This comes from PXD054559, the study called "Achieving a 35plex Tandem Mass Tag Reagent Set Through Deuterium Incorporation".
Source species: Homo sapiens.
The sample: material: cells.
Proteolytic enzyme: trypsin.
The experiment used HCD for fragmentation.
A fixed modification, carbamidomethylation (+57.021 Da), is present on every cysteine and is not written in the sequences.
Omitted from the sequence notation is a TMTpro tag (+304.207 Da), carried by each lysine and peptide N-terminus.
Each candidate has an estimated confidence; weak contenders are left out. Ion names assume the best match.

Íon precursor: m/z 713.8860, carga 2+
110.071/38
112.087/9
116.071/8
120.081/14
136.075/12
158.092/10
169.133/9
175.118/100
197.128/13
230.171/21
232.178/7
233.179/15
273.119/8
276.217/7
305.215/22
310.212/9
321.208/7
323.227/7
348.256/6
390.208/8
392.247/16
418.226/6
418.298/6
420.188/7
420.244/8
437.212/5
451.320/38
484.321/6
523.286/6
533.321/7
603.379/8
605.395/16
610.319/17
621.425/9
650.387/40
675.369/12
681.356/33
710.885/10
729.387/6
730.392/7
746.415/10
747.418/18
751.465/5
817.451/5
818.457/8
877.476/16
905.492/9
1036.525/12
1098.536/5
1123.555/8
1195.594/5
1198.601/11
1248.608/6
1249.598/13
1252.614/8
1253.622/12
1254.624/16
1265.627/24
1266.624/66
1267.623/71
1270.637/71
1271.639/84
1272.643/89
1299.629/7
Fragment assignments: y1 (175.118), y3 (437.212), y6 (746.415), y7 (817.451), b1 (392.247), b2 (523.286), b3 (610.319), b4 (681.356), b6 (877.476), y1-NH3 (158.092), y2-NH3 (273.119), y3-NH3 (420.188), y6-NH3 (729.387), internal PVI (310.212), immonium R-NH3 (112.087), immonium F (120.081), intact tag (305.215)
Putative IDs:
1. SMSAPVIFDR | 99%
Modified residues: only the fixed ones; Theoretical neutral mass: 1425.7611 Da; Error: -2.5 ppm; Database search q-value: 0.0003; From protein: Sorting nexin-2 (SNX2, O60749); Residues: 117-126; Organism: Homo sapiens; Precursor neutral mass: 1425.757 Da